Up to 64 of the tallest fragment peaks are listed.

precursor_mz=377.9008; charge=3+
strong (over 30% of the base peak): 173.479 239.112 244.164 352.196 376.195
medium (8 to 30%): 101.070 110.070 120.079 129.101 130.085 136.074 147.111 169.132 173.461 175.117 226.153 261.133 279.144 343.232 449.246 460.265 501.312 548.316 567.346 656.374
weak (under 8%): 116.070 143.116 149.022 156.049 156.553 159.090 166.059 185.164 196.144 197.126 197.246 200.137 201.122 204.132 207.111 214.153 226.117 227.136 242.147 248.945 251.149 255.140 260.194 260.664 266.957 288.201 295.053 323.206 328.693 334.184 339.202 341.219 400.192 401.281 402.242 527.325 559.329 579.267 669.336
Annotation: 244.164 y2 | 352.196 b3 | 239.112 b2 | 147.111 y1 | 129.101 y1-H2O | 226.153 y2-H2O | 130.085 y1-NH3 | 101.070 immonium Q | 548.316 b5 | 169.132 PV-CO internal | 110.070 immonium H | 449.246 b4 | 567.346 y5-NH3 | 343.232 y3 | 197.126 PV internal | 251.149 HL internal | 242.147 QL internal | 227.136 y2-NH3 | 214.153 QL-CO internal | 334.184 b3-H2O
Best hit: THLPVQLVPK
Confidence in the match: 0.99
Also possible: none
PTMs: none
Elemental formula: C53H90N14O13
Error: -0.5 ppm
Share of listed intensity explained: 52%
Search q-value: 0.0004

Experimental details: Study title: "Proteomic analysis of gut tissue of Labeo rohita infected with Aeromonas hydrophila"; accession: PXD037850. Taxon: Labeo rohita. Conditions of this sample: material: intestine tissue; treatment: vehicle (PBS injection); time: 48 hours post infection. Digest: trypsin. The fragmentation method was HCD, and the measurements were made on Orbitrap Fusion.